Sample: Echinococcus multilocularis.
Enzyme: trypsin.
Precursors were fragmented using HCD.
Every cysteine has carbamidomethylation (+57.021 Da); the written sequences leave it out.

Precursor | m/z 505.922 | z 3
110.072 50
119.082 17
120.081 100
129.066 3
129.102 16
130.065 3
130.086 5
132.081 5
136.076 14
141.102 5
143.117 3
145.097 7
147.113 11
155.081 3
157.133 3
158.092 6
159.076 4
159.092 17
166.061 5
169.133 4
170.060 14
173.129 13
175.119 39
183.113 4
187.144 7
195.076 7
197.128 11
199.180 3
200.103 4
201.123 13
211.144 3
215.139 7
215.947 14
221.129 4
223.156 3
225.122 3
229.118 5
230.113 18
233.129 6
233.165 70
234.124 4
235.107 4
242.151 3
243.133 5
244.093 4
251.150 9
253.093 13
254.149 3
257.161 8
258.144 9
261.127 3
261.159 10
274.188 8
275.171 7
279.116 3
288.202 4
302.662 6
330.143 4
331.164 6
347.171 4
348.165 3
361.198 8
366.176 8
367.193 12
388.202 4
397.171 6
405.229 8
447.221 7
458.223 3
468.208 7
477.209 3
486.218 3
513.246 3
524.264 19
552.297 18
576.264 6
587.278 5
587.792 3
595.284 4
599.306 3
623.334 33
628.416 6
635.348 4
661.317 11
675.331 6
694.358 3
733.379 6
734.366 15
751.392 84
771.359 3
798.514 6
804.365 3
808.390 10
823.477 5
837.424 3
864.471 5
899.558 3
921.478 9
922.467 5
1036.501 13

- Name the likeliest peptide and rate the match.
  - TQLHDIFHYWR (confidence 99%)

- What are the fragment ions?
  110.072 immonium H; 120.081 immonium F; 136.076 immonium Y; 158.092 y1-NH3+; 159.092 immonium W; 175.119 y1+; 230.113 b2+; 331.164 y4++; 361.198 y2+; 366.176 internal LHD; 513.246 internal HDIF; 524.264 y3+; 587.278 y8++; 595.284 b5+; 661.317 y4+; 808.390 y5+; 837.424 b7-H2O+; 921.478 y6+; 1036.501 y7+
Likely co-fragmented peptide: FIQAFMVR (2+, m/z 506.28): 261.159 b2+; 274.188 y2+; 405.229 y3+; 552.297 y4+; 623.334 y5+; 751.392 y6+; 864.471 y7+